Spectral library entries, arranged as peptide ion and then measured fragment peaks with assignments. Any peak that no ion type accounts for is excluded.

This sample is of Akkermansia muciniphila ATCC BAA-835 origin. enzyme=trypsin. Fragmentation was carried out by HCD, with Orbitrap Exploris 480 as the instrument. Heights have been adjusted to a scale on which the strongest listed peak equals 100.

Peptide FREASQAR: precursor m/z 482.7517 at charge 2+
- pk 661.326 100 "y6"
- pk 175.119 78 "y1"
- pk 474.236 60 "prec-NH3^2"
- pk 287.150 46 "b2-NH3"
- pk 762.391 39 "a7"
- pk 120.080 39 "imm F"
- pk 790.380 34 "b7"
- pk 719.351 34 "b6"
- pk 532.286 33 "y5"
- pk 473.750 29 "prec-H2O^2"
- pk 158.092 27 "y1-NH3"
- pk 800.399 23 "y7-NH3"
- pk 591.288 18 "b5"
- pk 461.249 18 "y4"
Certainty: secure, 99%